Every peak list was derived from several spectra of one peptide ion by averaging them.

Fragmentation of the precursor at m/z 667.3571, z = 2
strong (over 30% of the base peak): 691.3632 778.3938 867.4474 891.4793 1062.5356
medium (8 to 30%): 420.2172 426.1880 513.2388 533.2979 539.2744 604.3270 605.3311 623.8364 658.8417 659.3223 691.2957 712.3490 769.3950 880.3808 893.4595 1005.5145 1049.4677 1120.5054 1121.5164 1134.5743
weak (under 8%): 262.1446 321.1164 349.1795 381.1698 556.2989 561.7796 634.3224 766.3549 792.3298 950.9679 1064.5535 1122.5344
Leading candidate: SLAGNLSSALASSR
Probability correct: 0.99
Runners-up: none in contention
Monoisotopic mass: 1332.6997 Da
Cleavages seen: 11 of 13
Stretches of unproven order: L2-A3, S13-R14
Identified fragments:
778.39 → y8
691.36 → y7
891.48 → y9
1062.54 → y11
604.33 → y6
1005.51 → y10
533.30 → y5
539.27 → b6-NH3
658.84 → precursor-NH3++
420.22 → y4
623.84 → y13++
426.19 → b5-NH3
712.35 → b8-H2O
556.30 → b6
349.18 → y3
262.14 → y2

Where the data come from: This sample is of Zea mays origin. Note that fragmentation was by CID.